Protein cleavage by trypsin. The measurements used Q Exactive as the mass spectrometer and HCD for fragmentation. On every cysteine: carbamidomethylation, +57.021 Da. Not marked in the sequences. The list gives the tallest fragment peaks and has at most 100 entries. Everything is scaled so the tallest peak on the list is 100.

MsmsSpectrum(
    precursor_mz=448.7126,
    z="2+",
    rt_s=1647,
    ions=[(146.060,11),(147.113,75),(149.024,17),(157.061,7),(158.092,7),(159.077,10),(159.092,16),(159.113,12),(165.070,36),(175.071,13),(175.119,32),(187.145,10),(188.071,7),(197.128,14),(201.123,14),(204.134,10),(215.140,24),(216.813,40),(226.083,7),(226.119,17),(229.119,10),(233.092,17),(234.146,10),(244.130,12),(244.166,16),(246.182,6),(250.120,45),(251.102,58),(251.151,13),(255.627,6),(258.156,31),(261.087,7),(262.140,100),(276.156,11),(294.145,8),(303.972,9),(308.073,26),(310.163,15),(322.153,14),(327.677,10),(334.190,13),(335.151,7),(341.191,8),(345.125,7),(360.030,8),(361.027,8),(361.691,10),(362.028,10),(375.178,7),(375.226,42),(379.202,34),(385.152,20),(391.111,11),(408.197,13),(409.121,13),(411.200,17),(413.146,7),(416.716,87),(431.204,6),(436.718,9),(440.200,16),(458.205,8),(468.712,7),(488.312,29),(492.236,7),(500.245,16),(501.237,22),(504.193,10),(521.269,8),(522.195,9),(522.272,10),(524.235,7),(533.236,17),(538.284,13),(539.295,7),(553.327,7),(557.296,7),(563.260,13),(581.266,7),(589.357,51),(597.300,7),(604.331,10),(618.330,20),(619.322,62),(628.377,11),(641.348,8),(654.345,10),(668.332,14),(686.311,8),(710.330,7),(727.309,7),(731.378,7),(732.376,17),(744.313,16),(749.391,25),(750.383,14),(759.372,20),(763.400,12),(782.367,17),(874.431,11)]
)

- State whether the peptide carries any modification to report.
  Yes, oxidation on M1.

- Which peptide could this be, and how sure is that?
  M(+15.99)CTLIDK, probability 99%

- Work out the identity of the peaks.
  147.113 (y1) | 244.130 (y2-H2O) | 262.140 (y2) | 308.073 (b2) | 345.125 (b3-CH4SO) | 375.226 (y3) | 391.111 (b3-H2O) | 409.121 (b3) | 416.716 (precursor-CH4SO(2+)) | 440.200 (precursor-NH3(2+)) | 458.205 (b4-CH4SO) | 488.312 (y4) | 504.193 (b4-H2O) | 522.195 (b4) | 589.357 (y5) | 731.378 (y6-H2O) | 749.391 (y6)

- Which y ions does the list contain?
  y1, y2, y3, y4, y5 and y6.

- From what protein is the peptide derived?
  Coatomer subunit alpha (COPA, Q27954), residues 40 to 46.

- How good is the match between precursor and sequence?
  The calculated m/z is 448.7144, so the error is -4.1 ppm.